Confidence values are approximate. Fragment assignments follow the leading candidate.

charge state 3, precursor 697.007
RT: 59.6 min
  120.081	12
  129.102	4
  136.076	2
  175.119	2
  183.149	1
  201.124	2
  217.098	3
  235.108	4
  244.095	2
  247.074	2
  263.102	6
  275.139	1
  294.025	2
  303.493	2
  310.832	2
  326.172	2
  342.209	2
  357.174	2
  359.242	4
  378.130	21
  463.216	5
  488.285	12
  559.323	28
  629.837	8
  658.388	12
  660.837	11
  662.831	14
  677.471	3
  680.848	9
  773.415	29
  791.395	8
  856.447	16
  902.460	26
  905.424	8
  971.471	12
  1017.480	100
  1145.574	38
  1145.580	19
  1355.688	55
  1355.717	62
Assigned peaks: 120.081 F immonium; 175.119 y1; 235.108 a2; 244.095 internal QD; 263.102 b2; 326.172 internal DPL; 342.209 y3-NH3; 357.174 internal DLQ; 359.242 y3; 378.130 b3; 488.285 y4; 559.323 y5; 629.837 y11++; 658.388 y6; 773.415 y7; 791.395 y14-NH3++; 856.447 y15++; 902.460 y8; 971.471 y17++; 1017.480 y9; 1145.580 y10; 1355.717 y12
Candidates:
  FDDLQDPLKDEDVAEALR	firm
Modifications: none
Formula: C90H141N23O34
Calculated mass: 2088.0011 Da
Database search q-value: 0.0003
Protein match: Cytochrome b-c1 complex subunit 7 (CHLRE_06g262700v5, A8HX89)
Protein's organism: Chlamydomonas reinhardtii
Observed mass: 2087.999 Da

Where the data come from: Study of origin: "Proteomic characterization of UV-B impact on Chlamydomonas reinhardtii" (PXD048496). Species of origin: Chlamydomonas reinhardtii. The sample: material: cells, membrane-enriched pellet; treatment: control (UV-B blocked); time: 16 h; medium: High Salt Medium. Peptides were generated by digestion with trypsin. The experiment used Q Exactive HF as its mass spectrometer.